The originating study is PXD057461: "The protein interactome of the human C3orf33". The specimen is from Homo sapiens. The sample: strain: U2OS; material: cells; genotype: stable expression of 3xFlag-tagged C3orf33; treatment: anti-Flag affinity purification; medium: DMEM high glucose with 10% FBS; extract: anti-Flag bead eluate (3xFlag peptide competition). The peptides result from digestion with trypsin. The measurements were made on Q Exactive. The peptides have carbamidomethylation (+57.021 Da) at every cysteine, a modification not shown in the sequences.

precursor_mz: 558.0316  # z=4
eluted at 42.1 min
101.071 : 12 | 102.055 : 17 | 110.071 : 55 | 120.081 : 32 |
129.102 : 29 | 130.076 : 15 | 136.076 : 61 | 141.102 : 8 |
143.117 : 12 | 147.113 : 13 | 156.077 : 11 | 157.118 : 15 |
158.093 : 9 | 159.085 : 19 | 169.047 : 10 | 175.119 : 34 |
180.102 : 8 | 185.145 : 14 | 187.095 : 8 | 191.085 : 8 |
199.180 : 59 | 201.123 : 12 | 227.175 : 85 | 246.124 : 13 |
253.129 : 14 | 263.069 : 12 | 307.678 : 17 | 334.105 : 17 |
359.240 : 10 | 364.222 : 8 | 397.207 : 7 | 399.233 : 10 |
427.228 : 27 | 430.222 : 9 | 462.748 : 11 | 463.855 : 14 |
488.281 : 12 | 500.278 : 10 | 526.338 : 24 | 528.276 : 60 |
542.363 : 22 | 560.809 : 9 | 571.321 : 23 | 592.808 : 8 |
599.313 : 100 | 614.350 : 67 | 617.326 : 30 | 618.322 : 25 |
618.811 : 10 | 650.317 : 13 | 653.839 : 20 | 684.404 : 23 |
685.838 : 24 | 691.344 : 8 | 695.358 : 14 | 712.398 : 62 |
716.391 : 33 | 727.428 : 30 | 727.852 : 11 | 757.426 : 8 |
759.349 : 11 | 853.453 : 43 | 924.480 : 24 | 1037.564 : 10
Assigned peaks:
| m/z | ion |
|---|---|
| 599.31 | b5 |
| 712.40 | b6 |
| 528.28 | b4 |
| 110.07 | immonium H |
| 853.45 | y7 |
| 175.12 | y1 |
| 716.39 | y6 |
| 617.33 | y5 |
| 427.23 | y7++ |
| 618.32 | y11-CH4SO++ |
| 924.48 | y8 |
| 685.84 | y12++ |
| 571.32 | a5 |
| 684.40 | a6 |
| 653.84 | y12-CH4SO++ |
| 102.06 | immonium E |
| 334.11 | int(M[Oxidation]AD) |
| 650.32 | y11++ |
| 263.07 | int(DM[Oxidation]) |
| 488.28 | y4 |
| 462.75 | y8++ |
| 759.35 | y13++ |
| 399.23 | b3 |
| 359.24 | y3 |
| 500.28 | a4 |
| 1037.56 | y9 |
| 158.09 | y1-NH3 |
| 430.22 | b7++ |
| 560.81 | y10-CH4SO++ |
| 592.81 | y10++ |
Possible sequences:
- RLEEALM[Oxidation]ADM[Oxidation]LAHVEELAR, 99%
Modified residues: oxidation on M7 and oxidation on M10
Molecular formula: C93H157N27O32S2
Theoretical neutral mass: 2228.0929 Da
Precursor error: +2.0 ppm
Share of listed intensity explained: 52%
Residues whose order the peaks leave open: R1-E3, L17-A18